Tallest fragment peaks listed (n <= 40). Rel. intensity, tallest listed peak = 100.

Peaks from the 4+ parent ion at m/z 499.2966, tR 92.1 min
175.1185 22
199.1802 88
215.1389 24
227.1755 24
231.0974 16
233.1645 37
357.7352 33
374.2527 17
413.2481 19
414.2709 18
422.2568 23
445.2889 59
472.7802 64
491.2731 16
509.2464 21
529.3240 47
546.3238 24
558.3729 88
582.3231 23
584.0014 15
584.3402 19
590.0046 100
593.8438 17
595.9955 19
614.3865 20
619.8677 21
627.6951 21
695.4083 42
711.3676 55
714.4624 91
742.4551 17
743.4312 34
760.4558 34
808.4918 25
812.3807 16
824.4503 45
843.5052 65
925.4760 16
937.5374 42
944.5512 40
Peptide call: IIGPKGEIEITEGVIAAKR (99%)
PTMs: none
Calculated mass: 1993.1572 Da
Mass error: +0.1 ppm
Explained intensity: 68%
Bonds covered: 12 of 18
Taxon: [Clostridium] asparagiforme
Precursor neutral mass: 1993.157 Da
Order taken from the database: G3-E7, G13-V14, A17-K18
Peak annotations:
175.1185 22 y1
199.1802 88 a2
215.1389 24 internal IT
227.1755 24 b2
231.0974 16 internal TE
233.1645 37 unknown
357.7352 33 y7^2
374.2527 17 y3
413.2481 19 y8-H2O^2
414.2709 18 unknown
422.2568 23 y8^2
445.2889 59 y4
472.7802 64 y9^2
491.2731 16 unknown
509.2464 21 unknown
529.3240 47 y10^2
546.3238 24 unknown
558.3729 88 y5
582.3231 23 unknown
584.0014 15 unknown
584.3402 19 unknown
590.0046 100 y17^3
593.8438 17 y11^2
595.9955 19 unknown
614.3865 20 unknown
619.8677 21 unknown
627.6951 21 y18^3
695.4083 42 b7
711.3676 55 unknown
714.4624 91 y7
742.4551 17 unknown
743.4312 34 unknown
760.4558 34 unknown
808.4918 25 b8
812.3807 16 unknown
824.4503 45 unknown
843.5052 65 y8
925.4760 16 unknown
937.5374 42 b9
944.5512 40 y9

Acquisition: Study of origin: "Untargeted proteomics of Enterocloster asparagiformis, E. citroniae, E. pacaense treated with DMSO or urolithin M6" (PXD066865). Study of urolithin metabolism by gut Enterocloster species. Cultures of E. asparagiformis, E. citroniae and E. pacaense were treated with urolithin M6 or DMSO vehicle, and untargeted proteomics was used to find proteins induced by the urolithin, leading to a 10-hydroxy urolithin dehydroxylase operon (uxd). Experimental condition: material: cell lysate; treatment: vehicle (DMSO); time: 4 h. Proteins were subjected to digestion with trypsin. Measurements were performed with Orbitrap Fusion as the instrument.